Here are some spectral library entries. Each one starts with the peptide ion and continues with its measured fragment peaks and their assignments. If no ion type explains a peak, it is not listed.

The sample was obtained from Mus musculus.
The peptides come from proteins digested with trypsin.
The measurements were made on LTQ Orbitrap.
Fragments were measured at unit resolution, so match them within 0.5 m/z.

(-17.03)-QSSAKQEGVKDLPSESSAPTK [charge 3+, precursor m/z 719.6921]
Mz 339.0 Int 45 "b4-H2O"
Mz 345.2 Int 106 "y3"
Mz 357.2 Int 98 "b4"
Mz 452.4 Int 182 "y9²⁺"
Mz 571.3 Int 295 "b11²⁺"
Mz 590.4 Int 93 "y6"
Mz 591.5 Int 38 "y6 iso1"
Mz 627.9 Int 228 "b12²⁺"
Mz 630.6 Int 122 "y12²⁺"
Mz 699.5 Int 82 "y14-H2O²⁺"
Mz 701.3 Int 57 "y7-H2O"
Mz 702.4 Int 159 "y7-NH3"
Mz 703.5 Int 45 "y7-NH3 iso1"
Mz 708.5 Int 236 "y14²⁺"
Mz 742.3 Int 84 "b7"
Mz 773.0 Int 56 "y15²⁺"
Mz 799.4 Int 39 "b8"
Mz 806.3 Int 120 "y8"
Mz 807.4 Int 50 "y8 iso1"
Mz 836.9 Int 52 "y16²⁺"
Mz 880.5 Int 56 "b9-H2O"
Mz 898.4 Int 272 "b9"
Mz 899.4 Int 81 "b9 iso1"
Mz 901.0 Int 80 "y17²⁺"
Mz 903.4 Int 999 "y9"
Mz 904.5 Int 427 "y9 iso1"
Mz 906.8 Int 71 "b18²⁺"
Mz 1016.5 Int 108 "y10"
Mz 1017.5 Int 48 "y10 iso1"
Mz 1131.5 Int 146 "y11"
Mz 1132.5 Int 109 "y11 iso1"
Mz 1254.6 Int 90 "b12"
Mz 1255.7 Int 64 "b12 iso1"
Confidence: confident